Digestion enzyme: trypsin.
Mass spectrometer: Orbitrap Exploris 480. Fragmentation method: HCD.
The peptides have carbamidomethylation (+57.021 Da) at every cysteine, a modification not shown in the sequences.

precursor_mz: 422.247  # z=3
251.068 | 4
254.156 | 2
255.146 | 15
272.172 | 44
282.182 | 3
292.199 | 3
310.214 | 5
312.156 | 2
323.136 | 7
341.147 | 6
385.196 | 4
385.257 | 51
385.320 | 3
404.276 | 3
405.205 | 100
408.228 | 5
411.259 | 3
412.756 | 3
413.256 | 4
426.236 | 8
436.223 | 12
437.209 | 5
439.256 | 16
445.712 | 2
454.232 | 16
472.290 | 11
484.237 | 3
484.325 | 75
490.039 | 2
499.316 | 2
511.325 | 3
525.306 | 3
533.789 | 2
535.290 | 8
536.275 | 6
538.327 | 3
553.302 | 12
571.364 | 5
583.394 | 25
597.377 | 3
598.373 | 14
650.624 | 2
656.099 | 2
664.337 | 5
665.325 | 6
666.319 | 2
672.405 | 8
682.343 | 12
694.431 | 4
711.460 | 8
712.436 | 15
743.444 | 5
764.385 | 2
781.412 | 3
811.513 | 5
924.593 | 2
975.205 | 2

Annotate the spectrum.
255.146 y2-NH3; 272.172 y2; 292.199 y5++; 310.214 int PLV; 323.136 b3-H2O; 341.147 b3; 385.257 y3; 426.236 a4; 436.223 b4-H2O; 437.209 b4-NH3; 439.256 int PLVE; 454.232 b4; 484.325 y4; 511.325 y9++; 525.306 a5; 535.290 b5-H2O; 536.275 b5-NH3; 538.327 int PLVEV; 553.302 b5; 583.394 y5; 664.337 b6-H2O; 682.343 b6; 694.431 y6-H2O; 712.436 y6; 764.385 b7-NH3; 781.412 b7; 811.513 y7; 924.593 y8

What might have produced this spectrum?
ENPLVEVVLPR
ID confidence: firm

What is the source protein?
Lipoprotein (MXAN_6884, Q1CX74), residues 115 to 125.

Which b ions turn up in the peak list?
b3, b4, b5, b6 and b7.

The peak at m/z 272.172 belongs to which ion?
At m/z 272.172: y2, corresponding to the last 2 residues (PR), charge 1+.

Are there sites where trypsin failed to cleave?
Missed sites: 0.